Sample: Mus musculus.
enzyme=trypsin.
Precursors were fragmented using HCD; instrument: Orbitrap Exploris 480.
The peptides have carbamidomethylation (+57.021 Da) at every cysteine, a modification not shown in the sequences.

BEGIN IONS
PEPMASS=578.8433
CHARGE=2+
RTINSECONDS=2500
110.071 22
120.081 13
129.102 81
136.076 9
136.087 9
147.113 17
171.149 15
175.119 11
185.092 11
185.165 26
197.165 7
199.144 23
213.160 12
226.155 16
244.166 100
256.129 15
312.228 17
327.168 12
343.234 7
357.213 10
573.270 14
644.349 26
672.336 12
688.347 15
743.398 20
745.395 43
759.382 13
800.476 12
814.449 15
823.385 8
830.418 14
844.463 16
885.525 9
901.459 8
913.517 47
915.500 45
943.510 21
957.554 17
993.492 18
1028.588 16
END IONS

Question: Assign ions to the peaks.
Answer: 244.17 y2, 129.10 y1-H2O, 913.52 b9, 915.50 y9, 644.35 b6, 147.11 y1, 1028.59 y10, 226.16 y2-H2O, 814.45 b8, 800.48 y8, 357.21 b3, 885.53 a9, 343.23 y3

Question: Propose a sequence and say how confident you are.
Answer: KIN[Deamidated]GMVGLVPK
Posterior probability: 99%
Other possibilities: none

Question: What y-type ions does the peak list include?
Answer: y1, y2, y3, y8, y9 and y10.

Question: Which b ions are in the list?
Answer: b3, b6, b8 and b9.